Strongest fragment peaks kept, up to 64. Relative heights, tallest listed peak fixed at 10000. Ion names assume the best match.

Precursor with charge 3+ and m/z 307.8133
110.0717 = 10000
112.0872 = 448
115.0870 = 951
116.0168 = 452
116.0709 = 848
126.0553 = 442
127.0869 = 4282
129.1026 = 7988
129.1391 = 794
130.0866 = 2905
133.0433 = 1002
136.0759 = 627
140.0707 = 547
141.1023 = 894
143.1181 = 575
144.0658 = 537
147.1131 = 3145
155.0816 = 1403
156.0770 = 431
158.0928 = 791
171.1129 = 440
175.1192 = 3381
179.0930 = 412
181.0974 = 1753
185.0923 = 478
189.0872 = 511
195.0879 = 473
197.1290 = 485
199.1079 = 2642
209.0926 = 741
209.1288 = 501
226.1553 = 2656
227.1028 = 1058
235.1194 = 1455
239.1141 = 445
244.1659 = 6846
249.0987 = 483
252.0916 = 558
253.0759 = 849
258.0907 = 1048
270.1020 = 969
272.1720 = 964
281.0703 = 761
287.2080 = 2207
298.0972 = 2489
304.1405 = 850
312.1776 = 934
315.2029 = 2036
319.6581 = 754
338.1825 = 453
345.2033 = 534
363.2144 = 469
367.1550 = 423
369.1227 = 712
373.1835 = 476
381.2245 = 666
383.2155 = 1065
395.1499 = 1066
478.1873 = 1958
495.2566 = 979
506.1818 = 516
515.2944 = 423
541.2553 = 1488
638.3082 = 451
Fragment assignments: 147.1131 y1, 244.1659 y2, 381.2245 y3, 541.2553 y4, 638.3082 y5, 319.6581 y5^2+, 155.0816 b2, 129.1026 y1-H2O, 130.0866 y1-NH3, 226.1553 y2-H2O, 363.2144 y3-H2O, 127.0869 a2, 395.1499 PC(cam)H internal, 110.0717 imm(H), 133.0433 imm(C(cam))
Top candidate: GPEPC(cam)HPK (confidence 99%)
Modifications: carbamidomethylation on C5
Molecular formula: C39H60N12O12S
Theoretical neutral mass: 920.4174 Da
Intensity explained: 50%
Bonds covered: 6 of 7
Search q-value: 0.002
Protein match: Cornifin-A (Sprr1a, Q62266)
Species: Mus musculus
Order not shown by the fragments: G1-P2

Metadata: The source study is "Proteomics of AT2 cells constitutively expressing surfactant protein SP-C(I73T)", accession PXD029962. This sample is of Mus musculus origin. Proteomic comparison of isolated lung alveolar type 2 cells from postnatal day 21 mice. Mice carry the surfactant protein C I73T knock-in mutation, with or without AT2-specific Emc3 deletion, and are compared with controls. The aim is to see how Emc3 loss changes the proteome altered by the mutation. The sample: strain: C57BL/6J; material: isolated lung alveolar type 2 cells; genotype: Sftpc I73T knock-in with Emc3 deletion in AT2 cells (I73T/CreERT;Emc3 flox/flox). Proteins were proteolysed with trypsin. Instrument and fragmentation method: Q Exactive HF, HCD.